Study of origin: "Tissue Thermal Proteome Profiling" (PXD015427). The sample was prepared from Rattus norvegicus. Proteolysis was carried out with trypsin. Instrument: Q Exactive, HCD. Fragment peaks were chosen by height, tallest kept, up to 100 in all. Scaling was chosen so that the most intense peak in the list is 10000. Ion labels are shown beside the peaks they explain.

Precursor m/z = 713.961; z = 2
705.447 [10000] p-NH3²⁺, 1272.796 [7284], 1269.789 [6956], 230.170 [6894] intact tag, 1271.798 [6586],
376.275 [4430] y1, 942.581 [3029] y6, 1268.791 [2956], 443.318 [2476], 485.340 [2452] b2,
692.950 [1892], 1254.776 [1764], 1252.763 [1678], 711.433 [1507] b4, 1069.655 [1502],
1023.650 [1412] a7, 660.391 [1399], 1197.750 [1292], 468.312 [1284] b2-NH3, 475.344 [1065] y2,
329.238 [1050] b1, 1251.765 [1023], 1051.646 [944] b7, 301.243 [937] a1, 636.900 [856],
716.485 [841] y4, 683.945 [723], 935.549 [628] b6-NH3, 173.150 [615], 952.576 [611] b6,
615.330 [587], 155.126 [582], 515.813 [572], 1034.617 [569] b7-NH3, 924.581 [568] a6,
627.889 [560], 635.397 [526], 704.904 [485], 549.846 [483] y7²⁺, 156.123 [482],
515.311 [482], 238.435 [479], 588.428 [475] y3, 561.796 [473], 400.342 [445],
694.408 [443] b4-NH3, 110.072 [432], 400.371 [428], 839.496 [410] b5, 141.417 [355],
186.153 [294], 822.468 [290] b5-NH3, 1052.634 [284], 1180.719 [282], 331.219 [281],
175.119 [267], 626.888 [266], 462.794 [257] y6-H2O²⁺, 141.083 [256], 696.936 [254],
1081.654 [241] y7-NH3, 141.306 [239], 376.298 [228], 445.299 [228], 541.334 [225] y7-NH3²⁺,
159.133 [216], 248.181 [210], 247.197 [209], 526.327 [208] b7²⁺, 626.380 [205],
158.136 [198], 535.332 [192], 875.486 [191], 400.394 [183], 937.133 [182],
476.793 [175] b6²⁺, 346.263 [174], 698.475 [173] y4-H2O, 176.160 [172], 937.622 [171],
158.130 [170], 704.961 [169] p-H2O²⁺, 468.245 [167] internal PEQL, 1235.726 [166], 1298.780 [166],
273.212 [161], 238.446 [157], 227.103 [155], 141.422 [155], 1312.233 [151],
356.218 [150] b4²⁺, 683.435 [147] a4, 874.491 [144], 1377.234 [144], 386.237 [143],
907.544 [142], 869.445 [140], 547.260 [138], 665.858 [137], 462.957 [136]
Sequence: [+229.1629]-VRPEQLVK[+229.1629]
Match probability: 99%
Alternative assignments: none in contention
Modified residues: a TMT 6/10/11-plex tag on the N-terminus and a TMT 6/10/11-plex tag on K8
Chemical formula: C59[13C]8H117N15[15N]2O16
Theoretical neutral mass: 1425.9073 Da
Bonds covered: 6 of 7
Source protein: Inter alpha-trypsin inhibitor, heavy chain 4 (Itih4, F7EYF5)
Protein's organism: Rattus norvegicus
Neutral mass: 1425.907 Da
Order not fixed by the main ion series: P3-E4